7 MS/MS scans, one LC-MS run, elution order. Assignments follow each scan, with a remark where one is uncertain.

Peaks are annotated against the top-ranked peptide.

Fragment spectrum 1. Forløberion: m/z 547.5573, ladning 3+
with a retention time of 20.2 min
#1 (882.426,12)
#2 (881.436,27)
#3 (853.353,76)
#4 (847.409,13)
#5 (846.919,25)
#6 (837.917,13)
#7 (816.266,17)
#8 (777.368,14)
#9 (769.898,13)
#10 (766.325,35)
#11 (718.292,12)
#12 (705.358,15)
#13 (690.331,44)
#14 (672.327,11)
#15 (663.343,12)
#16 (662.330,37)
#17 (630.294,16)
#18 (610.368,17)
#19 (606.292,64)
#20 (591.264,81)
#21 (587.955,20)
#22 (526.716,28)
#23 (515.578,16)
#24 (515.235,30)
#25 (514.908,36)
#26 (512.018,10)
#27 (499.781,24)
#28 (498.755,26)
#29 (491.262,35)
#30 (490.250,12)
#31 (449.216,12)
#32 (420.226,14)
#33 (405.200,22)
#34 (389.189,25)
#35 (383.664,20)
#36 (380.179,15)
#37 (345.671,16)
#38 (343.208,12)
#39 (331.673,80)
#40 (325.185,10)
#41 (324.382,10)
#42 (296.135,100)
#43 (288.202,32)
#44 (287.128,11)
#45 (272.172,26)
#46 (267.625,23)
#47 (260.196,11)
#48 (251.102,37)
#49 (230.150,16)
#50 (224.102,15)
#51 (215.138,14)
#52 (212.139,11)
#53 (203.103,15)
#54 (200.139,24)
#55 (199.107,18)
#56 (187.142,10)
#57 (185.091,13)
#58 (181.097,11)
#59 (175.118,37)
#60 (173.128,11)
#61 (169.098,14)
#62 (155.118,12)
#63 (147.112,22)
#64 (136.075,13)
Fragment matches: y1 +K 147.112, y2 +L 260.196, y3 +C[Carbamidomethyl] 420.226, y4 +A 491.262, y5 +D 606.292, y6 +C[Carbamidomethyl] 766.325, y6++ 383.664, y7 +S 853.353, b3-H3PO4 405.200, b3-H3PO4++ 203.103, b4-H3PO4++ 267.625, b5-H3PO4 591.264, b5-H3PO4++ 296.135, b6-H3PO4 690.331, b6-H3PO4++ 345.671, b7-H3PO4 777.368, b7-H3PO4++ 389.189, b9-H3PO4++ 526.716
Best match: [Acetyl]-S[Phospho]RHEGVSC[Carbamidomethyl]DAC[Carbamidomethyl]LK, probability 0.99
Chemical formula: C61H102N21O26PS2
Calculated monoisotopic mass: 1639.6484 Da
Matched intensity: 42%

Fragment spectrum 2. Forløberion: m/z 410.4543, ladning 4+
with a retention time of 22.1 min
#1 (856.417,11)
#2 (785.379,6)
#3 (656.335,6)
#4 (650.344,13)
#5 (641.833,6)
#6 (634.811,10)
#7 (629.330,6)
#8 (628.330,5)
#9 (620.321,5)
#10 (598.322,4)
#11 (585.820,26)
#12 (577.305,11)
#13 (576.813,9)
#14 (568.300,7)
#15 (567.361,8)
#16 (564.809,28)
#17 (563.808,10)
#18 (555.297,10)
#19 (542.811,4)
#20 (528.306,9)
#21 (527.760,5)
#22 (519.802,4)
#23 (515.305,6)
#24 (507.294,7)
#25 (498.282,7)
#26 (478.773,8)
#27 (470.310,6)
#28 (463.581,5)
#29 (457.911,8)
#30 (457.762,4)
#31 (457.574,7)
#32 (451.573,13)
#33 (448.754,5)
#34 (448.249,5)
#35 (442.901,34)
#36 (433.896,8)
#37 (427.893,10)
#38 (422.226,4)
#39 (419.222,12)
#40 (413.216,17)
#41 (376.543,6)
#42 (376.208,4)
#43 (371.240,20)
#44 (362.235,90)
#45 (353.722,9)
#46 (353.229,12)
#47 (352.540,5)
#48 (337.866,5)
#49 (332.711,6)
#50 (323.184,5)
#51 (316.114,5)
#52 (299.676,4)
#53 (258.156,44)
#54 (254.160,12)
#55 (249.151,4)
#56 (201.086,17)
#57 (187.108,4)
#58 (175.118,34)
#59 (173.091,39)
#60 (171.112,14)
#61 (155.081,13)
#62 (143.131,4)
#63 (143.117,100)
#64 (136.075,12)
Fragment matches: y1 +R 175.118, y4 +PSR 515.305, y4++ 258.156, y8++ 527.760, y9++ +V 577.305, y10++ +D 634.811, b2 +GL 171.112, y4-NH3 498.282, y4-H2O++ 249.151, y5-H3PO4++ 299.676, y8-H3PO4++ 478.773, y9-H3PO4++ 528.306, y10-H3PO4++ 585.820, y11-H3PO4++ 650.344, a2 143.117, internal AED 316.114
Best match: GLAEDVTRTT[Phospho]PSRR, probability 0.75; else GLAEDVT[Phospho]RTTPSRR, probability 0.15; else GLAEDVTRT[Phospho]TPSRR, probability 0.10

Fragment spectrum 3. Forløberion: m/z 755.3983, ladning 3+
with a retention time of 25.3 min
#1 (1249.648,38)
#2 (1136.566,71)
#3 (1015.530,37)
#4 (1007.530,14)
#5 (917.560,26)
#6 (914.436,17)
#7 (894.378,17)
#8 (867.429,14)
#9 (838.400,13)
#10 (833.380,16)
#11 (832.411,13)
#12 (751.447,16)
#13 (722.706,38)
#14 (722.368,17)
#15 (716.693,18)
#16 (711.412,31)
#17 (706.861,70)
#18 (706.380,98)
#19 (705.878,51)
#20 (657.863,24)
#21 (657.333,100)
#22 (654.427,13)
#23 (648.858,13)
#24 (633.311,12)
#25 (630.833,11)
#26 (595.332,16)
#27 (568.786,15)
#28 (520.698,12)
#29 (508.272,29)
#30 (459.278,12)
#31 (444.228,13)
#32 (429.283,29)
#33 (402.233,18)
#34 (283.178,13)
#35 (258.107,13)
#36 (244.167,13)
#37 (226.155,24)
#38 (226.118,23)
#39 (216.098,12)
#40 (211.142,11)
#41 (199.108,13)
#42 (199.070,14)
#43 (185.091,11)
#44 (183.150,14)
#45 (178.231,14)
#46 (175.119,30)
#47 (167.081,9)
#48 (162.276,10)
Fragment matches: y4 429.283, y6 +PK 654.427, y9 +PPS[Phospho] 1015.530, y9++ 508.272, b6 595.332, b10 1007.530, b11 +E 1136.566, b11++ 568.786, b12 +L 1249.648, y9-H3PO4 917.560, y9-H3PO4++ 459.278
Best match: ARPAQAPVSEELPPS[Phospho]PKPGKK, probability 0.90
Chemical formula: C97H163N28O32P
Calculated monoisotopic mass: 2263.1726 Da
Matched intensity: 26%

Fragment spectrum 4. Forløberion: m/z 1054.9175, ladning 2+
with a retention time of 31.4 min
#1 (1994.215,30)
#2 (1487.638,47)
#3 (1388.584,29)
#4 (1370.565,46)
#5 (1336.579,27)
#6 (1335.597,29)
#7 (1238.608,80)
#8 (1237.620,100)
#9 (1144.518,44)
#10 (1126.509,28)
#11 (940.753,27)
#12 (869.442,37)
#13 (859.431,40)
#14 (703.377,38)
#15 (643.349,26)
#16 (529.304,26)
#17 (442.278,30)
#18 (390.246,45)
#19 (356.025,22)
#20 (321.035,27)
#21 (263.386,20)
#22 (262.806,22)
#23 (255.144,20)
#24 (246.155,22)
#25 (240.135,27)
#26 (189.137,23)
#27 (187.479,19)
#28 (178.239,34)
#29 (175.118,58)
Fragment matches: y1 +R 175.118, y2 +A 246.155, y4 +PV 442.278, y5 +S 529.304, y6 +N 643.349, y8 +SE 859.431, y11-H3PO4 1144.518, y13-H3PO4 1388.584, y14-H3PO4 1487.638
Best match: ASYDSVEDS[Phospho]SESENSPVAR, probability 0.50; else ASYDSVEDSS[Phospho]ESENSPVAR, probability 0.50

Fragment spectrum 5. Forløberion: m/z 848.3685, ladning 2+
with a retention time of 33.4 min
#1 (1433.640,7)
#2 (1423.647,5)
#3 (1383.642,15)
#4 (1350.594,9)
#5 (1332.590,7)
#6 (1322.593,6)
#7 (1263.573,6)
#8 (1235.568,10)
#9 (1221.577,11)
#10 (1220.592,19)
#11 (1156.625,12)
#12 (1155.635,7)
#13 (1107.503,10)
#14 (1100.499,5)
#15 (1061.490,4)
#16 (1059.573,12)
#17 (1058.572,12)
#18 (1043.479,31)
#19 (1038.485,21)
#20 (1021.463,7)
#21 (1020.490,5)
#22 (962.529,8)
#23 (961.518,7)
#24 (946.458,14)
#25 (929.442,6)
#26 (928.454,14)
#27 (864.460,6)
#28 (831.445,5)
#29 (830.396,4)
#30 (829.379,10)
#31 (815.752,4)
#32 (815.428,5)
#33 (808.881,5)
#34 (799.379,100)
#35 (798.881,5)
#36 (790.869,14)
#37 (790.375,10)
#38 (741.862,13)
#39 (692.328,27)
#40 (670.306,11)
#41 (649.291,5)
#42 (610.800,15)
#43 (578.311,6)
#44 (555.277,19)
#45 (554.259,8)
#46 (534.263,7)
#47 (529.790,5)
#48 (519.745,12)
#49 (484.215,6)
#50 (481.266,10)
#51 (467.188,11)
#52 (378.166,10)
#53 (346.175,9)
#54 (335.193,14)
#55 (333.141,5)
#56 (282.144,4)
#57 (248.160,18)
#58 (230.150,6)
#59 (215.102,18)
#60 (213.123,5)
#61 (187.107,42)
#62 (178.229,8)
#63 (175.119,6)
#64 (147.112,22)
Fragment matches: y1 +K 147.112, y2 +T 248.160, y3 +S 335.193, y5 +GY 555.277, y6 +D 670.306, y9 +PRD 1038.485, y9++ 519.745, b2 +DV 215.102, b3 +Y 378.166, y2-H2O 230.150, y9-NH3 1021.463, y10-H3PO4 1107.503, y10-H3PO4++ 554.259, y11-H3PO4 1220.592, y11-H3PO4++ 610.800, y12-H3PO4 1383.642, y12-H3PO4++ 692.328, y13-H3PO4++ 741.862, b8-H3PO4 928.454, b9-H3PO4 1043.479, b10-H3PO4 1100.499, b11-H3PO4 1263.573, b12-H3PO4 1350.594, a2 187.107, p-H3PO4++ 799.379, internal PRDD 484.215
Best match: DVYLS[Phospho]PRDDGYSTK, probability 0.99
Chemical formula: C70H107N18O29P
Calculated monoisotopic mass: 1694.7189 Da
Matched intensity: 63%

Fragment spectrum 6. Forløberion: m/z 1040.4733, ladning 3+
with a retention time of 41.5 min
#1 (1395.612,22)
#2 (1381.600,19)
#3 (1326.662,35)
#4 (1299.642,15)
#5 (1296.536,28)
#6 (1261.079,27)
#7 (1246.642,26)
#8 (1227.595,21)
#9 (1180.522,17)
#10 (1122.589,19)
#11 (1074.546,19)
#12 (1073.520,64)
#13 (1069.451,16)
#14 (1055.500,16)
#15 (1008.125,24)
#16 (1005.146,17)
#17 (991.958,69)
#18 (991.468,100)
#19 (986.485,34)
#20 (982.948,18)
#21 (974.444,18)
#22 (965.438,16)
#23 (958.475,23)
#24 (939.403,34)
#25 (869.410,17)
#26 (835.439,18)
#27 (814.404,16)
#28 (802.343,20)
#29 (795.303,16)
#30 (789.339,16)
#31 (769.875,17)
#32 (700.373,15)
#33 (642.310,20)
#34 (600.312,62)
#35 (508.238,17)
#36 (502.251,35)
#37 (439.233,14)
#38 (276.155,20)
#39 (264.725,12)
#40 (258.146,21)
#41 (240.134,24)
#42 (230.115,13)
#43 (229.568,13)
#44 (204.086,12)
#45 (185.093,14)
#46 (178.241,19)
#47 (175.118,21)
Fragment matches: y2 +EK 276.155, y4 +PE 502.251, b3 +VSA 258.146, b10 986.485, b11 +S 1073.520, b13 +PG 1227.595, b14 +V 1326.662, y6-H3PO4 642.310, y7-H3PO4 802.343, y8-H3PO4 939.403, y12-H3PO4 1395.612, b3-H2O 240.134, b9-H2O 869.410, b11-H2O 1055.500, b16-NH3++ 769.875
Best match: VSAEGEARSVSPGVTQAVVEEHC[Carbamidomethyl]AS[Phospho]PEEK, probability 0.90
Chemical formula: C125H204N37O52PS
Calculated monoisotopic mass: 3118.3914 Da
Matched intensity: 35%

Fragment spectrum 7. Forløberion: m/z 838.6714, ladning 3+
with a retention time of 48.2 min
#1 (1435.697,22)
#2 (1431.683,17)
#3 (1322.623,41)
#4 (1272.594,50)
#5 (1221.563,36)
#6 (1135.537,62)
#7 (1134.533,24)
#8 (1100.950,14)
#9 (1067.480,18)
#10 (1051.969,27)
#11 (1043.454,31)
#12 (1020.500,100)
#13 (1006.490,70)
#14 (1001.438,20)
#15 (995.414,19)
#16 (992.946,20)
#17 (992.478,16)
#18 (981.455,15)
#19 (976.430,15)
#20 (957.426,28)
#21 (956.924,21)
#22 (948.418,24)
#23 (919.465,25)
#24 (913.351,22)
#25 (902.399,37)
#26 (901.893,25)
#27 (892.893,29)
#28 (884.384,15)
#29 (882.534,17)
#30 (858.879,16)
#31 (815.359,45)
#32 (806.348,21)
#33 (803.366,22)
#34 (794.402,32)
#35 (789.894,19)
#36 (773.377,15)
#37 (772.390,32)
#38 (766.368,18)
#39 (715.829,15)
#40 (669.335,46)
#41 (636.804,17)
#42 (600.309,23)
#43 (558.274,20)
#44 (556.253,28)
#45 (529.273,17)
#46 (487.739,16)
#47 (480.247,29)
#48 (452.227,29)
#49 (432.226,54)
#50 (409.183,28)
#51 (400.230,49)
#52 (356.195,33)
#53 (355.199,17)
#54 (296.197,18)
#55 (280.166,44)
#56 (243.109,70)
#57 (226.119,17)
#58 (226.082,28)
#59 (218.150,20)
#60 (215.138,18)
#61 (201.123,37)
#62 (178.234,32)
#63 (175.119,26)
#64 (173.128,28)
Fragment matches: y4 432.226, b4 409.183, b5 +F 556.253, b6 +L 669.335, b8++ +PH 452.227, b9++ +A 487.739, y6-H3PO4 558.274, y8-H3PO4 815.359
Best match: DGVHFLPHASSSAQS[Phospho]PC[Carbamidomethyl]GS[Phospho]PGMK, probability 0.50; else DGVHFLPHASSS[Phospho]AQSPC[Carbamidomethyl]GS[Phospho]PGMK, probability 0.20; else DGVHFLPHASS[Phospho]SAQSPC[Carbamidomethyl]GS[Phospho]PGMK, probability 0.10; else DGVHFLPHAS[Phospho]SSAQSPC[Carbamidomethyl]GS[Phospho]PGMK, probability 0.10

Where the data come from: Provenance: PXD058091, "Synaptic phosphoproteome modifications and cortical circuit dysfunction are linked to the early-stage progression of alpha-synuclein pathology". Taxonomy: Mus musculus. Experimental condition: strain: C57; material: sensorimotor cortex homogenate; treatment: alpha-synuclein preformed fibrils; time: 3 months post-injection; extract: phosphopeptide enrichment (PolyMAC). For digestion, trypsin was used. Recorded with HCD fragmentation (instrument: Orbitrap Fusion Lumos).